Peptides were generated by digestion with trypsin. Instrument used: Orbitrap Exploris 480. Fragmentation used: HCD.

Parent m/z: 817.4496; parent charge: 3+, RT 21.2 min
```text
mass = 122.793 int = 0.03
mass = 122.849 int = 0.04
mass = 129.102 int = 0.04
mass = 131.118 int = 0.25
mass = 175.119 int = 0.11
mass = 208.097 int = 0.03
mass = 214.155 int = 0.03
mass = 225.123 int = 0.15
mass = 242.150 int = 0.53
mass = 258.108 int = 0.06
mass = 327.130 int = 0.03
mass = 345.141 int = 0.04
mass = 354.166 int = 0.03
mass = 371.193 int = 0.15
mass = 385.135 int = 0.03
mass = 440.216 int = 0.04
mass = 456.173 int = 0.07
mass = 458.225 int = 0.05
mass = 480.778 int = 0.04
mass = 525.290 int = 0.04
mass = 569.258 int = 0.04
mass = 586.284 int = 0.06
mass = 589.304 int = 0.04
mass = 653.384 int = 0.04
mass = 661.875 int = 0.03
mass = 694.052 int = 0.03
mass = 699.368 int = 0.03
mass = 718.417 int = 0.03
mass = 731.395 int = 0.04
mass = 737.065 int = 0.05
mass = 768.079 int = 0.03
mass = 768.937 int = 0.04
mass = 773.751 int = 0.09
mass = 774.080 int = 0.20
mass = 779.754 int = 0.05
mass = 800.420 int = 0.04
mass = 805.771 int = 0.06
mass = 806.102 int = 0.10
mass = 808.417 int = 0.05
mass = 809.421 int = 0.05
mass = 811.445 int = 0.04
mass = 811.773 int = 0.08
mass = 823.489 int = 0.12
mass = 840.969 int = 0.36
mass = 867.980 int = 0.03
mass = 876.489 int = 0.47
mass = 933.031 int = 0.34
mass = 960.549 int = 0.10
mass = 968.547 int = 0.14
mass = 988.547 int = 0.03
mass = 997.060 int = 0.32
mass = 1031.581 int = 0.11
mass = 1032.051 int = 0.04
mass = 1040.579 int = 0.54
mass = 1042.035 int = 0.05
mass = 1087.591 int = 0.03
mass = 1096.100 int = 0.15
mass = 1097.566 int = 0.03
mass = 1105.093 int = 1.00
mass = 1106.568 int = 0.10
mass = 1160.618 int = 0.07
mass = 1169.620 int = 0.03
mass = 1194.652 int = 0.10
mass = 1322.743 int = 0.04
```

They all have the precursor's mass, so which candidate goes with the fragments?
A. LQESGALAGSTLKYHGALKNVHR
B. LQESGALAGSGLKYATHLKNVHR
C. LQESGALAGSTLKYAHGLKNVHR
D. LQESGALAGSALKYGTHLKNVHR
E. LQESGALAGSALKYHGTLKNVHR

(C)
Looking at matched b and y ions, we get 21 for A, 16 for B, 24 for C, 16 for D and 16 for E.

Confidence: 0.99
Fragment annotation:
- 175.12: y1
- 214.16: a2
- 225.12: b2-NH3
- 242.15: b2
- 258.11: QE internal
- 327.13: QES-H2O internal
- 345.14: QES internal
- 354.17: b3-NH3
- 371.19: b3
- 440.22: b4-H2O
- 458.23: b4
- 480.78: y8 2+
- 525.29: y4
- 569.26: b6-NH3
- 586.28: b6
- 653.38: y5
- 661.88: y11 2+
- 694.05: y20 3+
- 699.37: b7
- 718.42: y12 2+
- 737.07: y21 3+
- 768.94: y13 2+
- 779.75: y22 3+
- 809.42: b9-H2O
- 811.45: parent-H2O 3+
- 811.77: parent-NH3 3+
- 823.49: y7
- 840.97: y15 2+
- 867.98: y16-NH3 2+
- 876.49: y16 2+
- 933.03: y17 2+
- 960.55: y8
- 968.55: y18 2+
- 988.55: y19-NH3 2+
- 997.06: y19 2+
- 1031.58: y9
- 1040.58: y20 2+
- 1096.10: y21-H2O 2+
- 1105.09: y21 2+
- 1160.62: y22-NH3 2+
- 1194.65: y10
- 1322.74: y11